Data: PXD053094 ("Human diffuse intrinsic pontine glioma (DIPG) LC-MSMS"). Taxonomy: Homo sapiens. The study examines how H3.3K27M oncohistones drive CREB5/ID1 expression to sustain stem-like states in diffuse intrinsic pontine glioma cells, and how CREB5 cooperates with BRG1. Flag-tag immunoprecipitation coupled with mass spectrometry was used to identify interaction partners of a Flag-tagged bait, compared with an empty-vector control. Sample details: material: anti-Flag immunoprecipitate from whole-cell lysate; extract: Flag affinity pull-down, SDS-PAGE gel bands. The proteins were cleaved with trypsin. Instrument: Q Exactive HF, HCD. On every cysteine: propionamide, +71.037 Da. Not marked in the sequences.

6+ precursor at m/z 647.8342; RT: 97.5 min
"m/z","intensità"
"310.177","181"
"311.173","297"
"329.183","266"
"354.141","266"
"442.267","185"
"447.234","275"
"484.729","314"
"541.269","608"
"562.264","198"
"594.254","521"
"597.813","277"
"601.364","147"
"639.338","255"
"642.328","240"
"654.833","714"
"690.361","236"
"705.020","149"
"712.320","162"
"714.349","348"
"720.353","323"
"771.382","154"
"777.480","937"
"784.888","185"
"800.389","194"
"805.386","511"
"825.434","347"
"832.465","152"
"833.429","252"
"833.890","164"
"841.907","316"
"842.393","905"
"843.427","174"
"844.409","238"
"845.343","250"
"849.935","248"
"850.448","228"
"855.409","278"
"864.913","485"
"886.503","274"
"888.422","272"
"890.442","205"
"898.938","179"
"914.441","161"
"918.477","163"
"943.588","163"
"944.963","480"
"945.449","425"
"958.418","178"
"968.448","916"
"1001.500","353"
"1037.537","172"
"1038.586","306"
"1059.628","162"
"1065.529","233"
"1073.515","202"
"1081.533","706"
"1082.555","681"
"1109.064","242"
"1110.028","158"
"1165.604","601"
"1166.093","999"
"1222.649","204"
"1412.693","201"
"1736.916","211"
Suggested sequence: LSQILTDFPKLDDIHPFYADLMNILYDKDHYK
Confidence in the match: 90%
Modified residues: none
Formula: C181H269N41O52S
Monoisotopic mass: 3880.9386 Da
Precursor error: +5.9 ppm
Share of listed intensity explained: 36%
Cleavages seen: 14 of 31
Organism: Homo sapiens
Annotation:
* 310.177 = y2 +YK
* 447.234 = y3 +H
* 562.264 = y4 +D
* 690.361 = y5 +K
* 805.386 = y6 +D
* 968.448 = y7 +Y
* 484.729 = y7^2
* 1081.533 = y8 +L
* 541.269 = y8^2
* 597.813 = y9^2 +I
* 654.833 = y10^2 +N
* 720.353 = y11^2 +M
* 1073.515 = y17^2
* 329.183 = b3 +LSQ
* 442.267 = b4 +I
* 1736.916 = b15
* 1165.604 = b20^2
* 311.173 = b3-H2O
* 594.254 = internal-PFYAD